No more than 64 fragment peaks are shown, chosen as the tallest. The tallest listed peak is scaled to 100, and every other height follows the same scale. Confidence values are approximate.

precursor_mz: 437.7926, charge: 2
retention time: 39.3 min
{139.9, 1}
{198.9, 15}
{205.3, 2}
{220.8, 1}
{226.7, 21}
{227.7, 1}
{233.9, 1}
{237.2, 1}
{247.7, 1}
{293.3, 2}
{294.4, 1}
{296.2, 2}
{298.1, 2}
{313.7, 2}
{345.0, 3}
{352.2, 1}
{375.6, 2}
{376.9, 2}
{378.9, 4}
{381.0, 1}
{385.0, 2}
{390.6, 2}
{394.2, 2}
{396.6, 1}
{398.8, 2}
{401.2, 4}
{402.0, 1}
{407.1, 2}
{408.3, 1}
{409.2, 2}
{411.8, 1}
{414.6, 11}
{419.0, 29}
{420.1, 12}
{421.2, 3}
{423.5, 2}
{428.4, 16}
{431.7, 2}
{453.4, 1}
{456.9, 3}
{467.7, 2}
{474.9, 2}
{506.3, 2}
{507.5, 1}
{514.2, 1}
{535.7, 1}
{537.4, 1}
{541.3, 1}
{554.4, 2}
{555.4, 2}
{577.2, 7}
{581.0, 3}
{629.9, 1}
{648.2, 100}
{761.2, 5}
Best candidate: ILAAVLFK (99%)
Chemical formula: C44H75N9O9
Calculated monoisotopic mass: 873.5688 Da
Precursor mass error: +2.1 ppm
Intensity explained: 56%
From protein: Xaa-Pro aminopeptidase (C8U37_109116, A0A2T5IKK4)
Protein positions: 40-47
Organism: Trichococcus patagoniensis
Measured neutral mass: 873.571 Da
Residues whose order the peaks leave open: A4-L6, F7-K8
Ions assigned:
198.9  a(2)
226.7  b(2)
298.1  b(3)
428.4  parent-H2O²⁺
577.2  y(5)
581.0  b(6)
648.2  y(6)
761.2  y(7)

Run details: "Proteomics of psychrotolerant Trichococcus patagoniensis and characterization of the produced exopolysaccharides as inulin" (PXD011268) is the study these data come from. Species of origin: Trichococcus patagoniensis. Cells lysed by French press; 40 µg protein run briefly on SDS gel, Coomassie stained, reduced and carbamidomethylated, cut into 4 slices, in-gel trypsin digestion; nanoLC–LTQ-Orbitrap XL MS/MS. Sample details: strain: DSM 18806T; material: cells; treatment: growth at 0 °C; extract: French press lysate, in-gel tryptic digest; fraction: gel slice c. Protein digestion was performed with trypsin. Fragmentation was carried out by CID. Expect fragment mass errors of up to 0.5 m/z.